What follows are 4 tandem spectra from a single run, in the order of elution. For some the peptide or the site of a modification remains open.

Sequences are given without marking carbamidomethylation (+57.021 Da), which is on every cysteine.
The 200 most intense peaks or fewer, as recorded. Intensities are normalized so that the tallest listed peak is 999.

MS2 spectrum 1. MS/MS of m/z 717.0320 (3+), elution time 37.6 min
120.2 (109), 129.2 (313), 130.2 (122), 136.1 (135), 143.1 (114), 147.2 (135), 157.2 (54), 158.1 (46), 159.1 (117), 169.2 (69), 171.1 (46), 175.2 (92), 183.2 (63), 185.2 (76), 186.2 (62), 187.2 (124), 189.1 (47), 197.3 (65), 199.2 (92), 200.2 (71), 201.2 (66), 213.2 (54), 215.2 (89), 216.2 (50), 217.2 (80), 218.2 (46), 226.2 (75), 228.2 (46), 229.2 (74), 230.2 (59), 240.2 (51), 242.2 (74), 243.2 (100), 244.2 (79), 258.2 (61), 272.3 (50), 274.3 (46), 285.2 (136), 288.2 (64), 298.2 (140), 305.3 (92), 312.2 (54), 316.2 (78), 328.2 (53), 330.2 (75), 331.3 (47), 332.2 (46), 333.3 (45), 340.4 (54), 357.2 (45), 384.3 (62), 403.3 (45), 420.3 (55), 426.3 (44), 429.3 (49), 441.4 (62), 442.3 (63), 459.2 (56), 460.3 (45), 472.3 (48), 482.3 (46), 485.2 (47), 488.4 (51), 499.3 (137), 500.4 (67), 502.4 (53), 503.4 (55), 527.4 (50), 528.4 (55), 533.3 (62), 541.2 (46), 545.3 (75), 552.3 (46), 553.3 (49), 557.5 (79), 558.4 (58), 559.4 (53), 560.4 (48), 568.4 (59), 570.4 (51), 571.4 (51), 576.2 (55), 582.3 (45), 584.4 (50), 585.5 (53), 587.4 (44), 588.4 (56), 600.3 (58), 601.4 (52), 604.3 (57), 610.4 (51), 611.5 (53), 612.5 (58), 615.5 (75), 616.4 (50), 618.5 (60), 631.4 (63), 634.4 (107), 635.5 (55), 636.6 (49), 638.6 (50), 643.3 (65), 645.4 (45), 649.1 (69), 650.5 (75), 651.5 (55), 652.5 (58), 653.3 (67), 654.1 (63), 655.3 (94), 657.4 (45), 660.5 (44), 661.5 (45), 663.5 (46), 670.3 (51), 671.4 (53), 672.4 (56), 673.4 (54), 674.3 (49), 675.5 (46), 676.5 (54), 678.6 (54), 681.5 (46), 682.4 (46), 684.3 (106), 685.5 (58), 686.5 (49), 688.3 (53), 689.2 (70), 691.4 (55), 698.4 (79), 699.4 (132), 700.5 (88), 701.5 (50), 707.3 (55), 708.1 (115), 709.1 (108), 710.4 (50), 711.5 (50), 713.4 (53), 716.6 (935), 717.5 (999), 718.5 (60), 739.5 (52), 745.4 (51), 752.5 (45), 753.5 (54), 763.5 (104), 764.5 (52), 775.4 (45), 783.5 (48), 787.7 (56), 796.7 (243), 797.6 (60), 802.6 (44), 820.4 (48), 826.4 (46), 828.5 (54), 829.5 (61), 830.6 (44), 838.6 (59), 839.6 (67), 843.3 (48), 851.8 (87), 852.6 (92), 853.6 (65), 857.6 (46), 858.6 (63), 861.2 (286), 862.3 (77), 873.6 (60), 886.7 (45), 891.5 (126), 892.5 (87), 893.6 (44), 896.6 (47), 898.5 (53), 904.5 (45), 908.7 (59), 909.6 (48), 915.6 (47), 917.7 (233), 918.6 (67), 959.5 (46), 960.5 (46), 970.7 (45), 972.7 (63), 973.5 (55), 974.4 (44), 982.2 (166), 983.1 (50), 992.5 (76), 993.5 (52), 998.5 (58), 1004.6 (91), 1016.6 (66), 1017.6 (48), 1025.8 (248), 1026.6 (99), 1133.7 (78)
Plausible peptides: {"VSELESENKELKETLDSAK": "99%"}
Precursor mass error: -2.6 ppm
Organism: Exaiptasia diaphana
Neutral mass: 2148.074 Da
Ion assignments:
m/z 129.2: y1-18
m/z 147.2: y1
m/z 159.1: a2
m/z 169.2: b2-18
m/z 187.2: b2
m/z 218.2: y2
m/z 298.2: b3-18
m/z 305.3: y3
m/z 316.2: b3
m/z 420.3: y4
m/z 429.3: b4
m/z 533.3: y5
m/z 631.4: y11(2+)
m/z 634.4: y6
m/z 635.5: y6 M+1
m/z 645.4: b6
m/z 655.3: y17(3+)
m/z 684.3: y18(3+)
m/z 763.5: y7
m/z 764.5: y7 M+1
m/z 796.7: y14(2+)
m/z 861.2: y15(2+)
m/z 891.5: y8
m/z 892.5: y8 M+1
m/z 917.7: y16(2+)
m/z 982.2: y17(2+)
m/z 1004.6: y9
m/z 1016.6: b9
m/z 1017.6: b9 M+1
m/z 1025.8: y18(2+)
m/z 1133.7: y10

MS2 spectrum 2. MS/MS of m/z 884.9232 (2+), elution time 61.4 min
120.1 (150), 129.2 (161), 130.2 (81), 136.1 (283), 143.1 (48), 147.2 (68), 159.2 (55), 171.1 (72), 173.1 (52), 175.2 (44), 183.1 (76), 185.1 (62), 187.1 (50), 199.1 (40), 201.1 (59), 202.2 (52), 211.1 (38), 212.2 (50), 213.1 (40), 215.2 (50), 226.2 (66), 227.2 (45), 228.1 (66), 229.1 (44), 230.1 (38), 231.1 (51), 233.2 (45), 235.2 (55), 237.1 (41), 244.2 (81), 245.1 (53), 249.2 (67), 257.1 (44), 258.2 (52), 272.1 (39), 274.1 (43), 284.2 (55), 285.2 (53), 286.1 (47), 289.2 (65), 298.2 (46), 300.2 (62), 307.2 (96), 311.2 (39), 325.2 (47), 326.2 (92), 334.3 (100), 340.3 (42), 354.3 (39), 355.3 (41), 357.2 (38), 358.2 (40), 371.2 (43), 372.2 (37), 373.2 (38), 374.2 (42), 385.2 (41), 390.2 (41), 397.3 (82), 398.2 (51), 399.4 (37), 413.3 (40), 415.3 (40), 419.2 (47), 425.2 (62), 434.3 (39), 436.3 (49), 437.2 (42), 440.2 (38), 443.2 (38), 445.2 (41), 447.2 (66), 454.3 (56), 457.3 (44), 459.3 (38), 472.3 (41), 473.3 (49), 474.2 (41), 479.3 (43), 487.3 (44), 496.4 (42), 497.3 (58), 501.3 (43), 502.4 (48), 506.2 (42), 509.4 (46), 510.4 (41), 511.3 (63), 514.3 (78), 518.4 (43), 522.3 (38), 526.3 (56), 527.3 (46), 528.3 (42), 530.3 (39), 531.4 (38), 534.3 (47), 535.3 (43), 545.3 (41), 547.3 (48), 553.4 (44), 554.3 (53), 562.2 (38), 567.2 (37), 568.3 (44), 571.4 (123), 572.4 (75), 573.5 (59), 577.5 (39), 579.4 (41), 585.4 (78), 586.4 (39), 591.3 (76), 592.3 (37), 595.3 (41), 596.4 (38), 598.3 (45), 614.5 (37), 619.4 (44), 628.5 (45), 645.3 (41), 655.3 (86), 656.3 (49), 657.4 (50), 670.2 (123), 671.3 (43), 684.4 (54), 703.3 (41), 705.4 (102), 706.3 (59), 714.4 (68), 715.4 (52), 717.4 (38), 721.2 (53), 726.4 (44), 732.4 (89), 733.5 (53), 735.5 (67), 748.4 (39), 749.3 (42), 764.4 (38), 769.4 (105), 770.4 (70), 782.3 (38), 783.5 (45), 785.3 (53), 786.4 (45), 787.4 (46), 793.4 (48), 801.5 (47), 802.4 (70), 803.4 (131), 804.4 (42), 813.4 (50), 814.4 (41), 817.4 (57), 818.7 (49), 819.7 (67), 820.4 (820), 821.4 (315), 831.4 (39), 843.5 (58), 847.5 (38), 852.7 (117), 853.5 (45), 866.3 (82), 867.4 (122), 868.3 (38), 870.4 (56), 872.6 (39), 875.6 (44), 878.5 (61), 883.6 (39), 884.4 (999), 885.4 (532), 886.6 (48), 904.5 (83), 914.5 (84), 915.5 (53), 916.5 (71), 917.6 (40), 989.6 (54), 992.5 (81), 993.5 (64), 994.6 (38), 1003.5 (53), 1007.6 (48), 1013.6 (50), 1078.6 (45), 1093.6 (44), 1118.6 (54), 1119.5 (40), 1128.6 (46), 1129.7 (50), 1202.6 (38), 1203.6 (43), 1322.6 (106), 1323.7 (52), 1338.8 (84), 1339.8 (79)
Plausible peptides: {"VAYIGFDVGSYAEYSK": "90%"}
Precursor mass error: -2.1 ppm
Organism: Exaiptasia diaphana
Neutral mass: 1767.832 Da
Ion assignments:
m/z 120.1: immonium F
m/z 129.2: y1-18
m/z 136.1: immonium Y
m/z 147.2: y1
m/z 171.1: b2
m/z 334.3: b3
m/z 397.3: y3
m/z 447.2: b4
m/z 526.3: y4
m/z 748.4: b7-18
m/z 904.5: y8
m/z 1003.5: y9
m/z 1118.6: y10
m/z 1119.5: y10 M+1
m/z 1322.6: y12
m/z 1323.7: y12 M+1

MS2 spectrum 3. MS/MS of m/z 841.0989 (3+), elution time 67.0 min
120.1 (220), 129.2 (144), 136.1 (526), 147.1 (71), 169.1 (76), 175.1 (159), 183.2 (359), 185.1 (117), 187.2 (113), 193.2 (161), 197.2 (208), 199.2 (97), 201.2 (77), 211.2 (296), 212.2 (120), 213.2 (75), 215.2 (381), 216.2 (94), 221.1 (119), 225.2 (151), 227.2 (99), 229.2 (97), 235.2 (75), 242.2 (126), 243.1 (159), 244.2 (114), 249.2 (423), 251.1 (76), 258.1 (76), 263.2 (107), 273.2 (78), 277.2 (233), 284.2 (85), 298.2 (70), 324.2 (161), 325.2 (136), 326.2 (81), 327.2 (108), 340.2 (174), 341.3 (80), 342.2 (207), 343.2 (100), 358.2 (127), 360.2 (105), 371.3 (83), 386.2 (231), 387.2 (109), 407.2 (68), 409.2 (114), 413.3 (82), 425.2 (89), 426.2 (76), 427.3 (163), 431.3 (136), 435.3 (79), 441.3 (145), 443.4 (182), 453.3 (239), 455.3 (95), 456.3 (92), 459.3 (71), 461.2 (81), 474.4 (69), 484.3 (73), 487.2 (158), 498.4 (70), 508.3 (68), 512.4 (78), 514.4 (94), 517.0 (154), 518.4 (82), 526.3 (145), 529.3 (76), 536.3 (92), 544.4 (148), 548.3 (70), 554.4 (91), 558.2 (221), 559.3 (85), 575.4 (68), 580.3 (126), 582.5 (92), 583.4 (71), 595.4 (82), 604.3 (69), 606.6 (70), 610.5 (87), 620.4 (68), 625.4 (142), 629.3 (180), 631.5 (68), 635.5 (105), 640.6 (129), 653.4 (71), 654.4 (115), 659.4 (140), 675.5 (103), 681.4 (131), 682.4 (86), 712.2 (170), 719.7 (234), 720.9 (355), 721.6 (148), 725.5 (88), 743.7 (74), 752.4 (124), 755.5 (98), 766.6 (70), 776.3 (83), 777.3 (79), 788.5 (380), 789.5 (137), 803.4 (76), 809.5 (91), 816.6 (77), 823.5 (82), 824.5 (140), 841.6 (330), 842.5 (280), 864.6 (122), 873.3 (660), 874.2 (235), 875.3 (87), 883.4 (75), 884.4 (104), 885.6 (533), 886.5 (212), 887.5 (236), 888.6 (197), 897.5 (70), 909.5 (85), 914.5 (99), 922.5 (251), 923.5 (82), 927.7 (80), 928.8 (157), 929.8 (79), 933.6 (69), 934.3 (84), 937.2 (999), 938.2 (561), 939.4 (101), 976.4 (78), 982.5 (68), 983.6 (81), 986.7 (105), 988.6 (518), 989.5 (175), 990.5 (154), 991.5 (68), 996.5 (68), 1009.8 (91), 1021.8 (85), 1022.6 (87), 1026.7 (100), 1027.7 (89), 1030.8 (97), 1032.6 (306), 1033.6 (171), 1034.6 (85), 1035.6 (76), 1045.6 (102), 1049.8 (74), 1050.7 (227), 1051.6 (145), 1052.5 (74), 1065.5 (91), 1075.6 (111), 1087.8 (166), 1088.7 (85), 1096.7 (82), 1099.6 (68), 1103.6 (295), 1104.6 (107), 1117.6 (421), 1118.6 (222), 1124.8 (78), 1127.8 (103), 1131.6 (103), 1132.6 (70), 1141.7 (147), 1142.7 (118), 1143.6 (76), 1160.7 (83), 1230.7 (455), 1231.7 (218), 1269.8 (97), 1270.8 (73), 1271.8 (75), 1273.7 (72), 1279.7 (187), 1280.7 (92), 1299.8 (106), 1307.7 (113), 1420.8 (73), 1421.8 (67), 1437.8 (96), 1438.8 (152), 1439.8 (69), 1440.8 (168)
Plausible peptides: no peptide assigned
Neutral mass: 2520.275 Da

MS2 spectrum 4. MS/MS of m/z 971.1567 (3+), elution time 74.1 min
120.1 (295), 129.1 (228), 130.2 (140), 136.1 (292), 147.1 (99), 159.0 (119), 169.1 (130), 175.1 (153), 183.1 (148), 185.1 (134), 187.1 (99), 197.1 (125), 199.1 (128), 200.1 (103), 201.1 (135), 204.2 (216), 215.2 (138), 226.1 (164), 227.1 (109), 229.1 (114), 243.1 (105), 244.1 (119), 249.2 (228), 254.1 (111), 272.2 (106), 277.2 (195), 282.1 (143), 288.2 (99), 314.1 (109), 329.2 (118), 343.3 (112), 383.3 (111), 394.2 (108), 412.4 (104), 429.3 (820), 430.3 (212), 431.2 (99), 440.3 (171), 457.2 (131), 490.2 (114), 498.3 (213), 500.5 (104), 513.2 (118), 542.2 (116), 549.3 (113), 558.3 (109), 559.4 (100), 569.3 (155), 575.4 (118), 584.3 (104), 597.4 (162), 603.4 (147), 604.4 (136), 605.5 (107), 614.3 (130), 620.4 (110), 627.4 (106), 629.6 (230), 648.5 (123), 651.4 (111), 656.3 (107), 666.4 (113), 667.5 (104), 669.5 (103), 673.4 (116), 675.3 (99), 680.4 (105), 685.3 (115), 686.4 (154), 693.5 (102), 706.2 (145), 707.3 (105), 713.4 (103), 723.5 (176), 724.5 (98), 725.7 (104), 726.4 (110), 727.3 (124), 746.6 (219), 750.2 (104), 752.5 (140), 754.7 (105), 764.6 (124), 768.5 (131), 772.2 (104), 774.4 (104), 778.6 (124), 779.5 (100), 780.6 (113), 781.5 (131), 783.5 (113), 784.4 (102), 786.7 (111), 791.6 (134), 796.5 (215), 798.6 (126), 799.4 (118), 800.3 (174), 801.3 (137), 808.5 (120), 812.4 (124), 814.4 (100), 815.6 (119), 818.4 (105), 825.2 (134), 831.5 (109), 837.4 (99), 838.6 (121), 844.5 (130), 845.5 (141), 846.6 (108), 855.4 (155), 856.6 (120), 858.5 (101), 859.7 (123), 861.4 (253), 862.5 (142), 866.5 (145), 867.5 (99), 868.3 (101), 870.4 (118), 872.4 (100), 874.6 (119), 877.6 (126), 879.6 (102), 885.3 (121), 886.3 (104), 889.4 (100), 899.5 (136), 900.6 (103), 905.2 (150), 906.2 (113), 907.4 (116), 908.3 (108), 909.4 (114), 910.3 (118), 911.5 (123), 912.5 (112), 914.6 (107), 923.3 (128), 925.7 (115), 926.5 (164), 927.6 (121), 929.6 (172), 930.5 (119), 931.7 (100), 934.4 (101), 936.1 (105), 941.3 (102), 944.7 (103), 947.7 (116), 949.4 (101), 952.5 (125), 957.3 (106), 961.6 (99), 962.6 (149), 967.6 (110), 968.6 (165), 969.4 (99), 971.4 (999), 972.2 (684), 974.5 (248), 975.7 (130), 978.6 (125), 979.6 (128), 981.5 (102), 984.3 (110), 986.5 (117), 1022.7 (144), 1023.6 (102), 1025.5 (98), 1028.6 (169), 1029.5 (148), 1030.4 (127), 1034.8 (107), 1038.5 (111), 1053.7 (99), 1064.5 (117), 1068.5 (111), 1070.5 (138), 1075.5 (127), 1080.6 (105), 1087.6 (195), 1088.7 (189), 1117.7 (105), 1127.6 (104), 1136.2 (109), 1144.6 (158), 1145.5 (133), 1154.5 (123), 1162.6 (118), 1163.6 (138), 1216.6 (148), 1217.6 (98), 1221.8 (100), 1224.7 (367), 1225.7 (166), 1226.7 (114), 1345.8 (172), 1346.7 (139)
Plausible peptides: {"IYYYLEDDSIAVIEPVVENSGIPQGK": "99%"}
Precursor mass error: -1.9 ppm
Organism: Exaiptasia diaphana
Neutral mass: 2910.448 Da
Ion assignments:
m/z 136.1: immonium Y
m/z 147.1: y1
m/z 204.2: y2
m/z 249.2: a2
m/z 277.2: b2
m/z 429.3: y4
m/z 430.3: y4 M+1
m/z 440.3: b3
m/z 603.4: b4
m/z 686.4: y7
m/z 844.5: b14(2+)
m/z 845.5: b6
m/z 929.6: y9
m/z 930.5: y9 M+1
m/z 1028.6: y10
m/z 1075.5: b8
m/z 1127.6: y11
m/z 1144.6: b9-18
m/z 1145.5: b9-18 M+1
m/z 1162.6: b9
m/z 1224.7: y12
m/z 1225.7: y12 M+1

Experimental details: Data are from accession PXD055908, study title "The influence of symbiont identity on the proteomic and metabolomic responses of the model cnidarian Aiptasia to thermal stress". Taxonomy: Exaiptasia diaphana. The sample: material: host tissue fraction (symbionts removed). Enzyme used for proteolysis: trypsin. Spectra were recorded on Orbitrap Fusion Lumos using HCD fragmentation. MS2 resolution: low (0.5 m/z tolerance).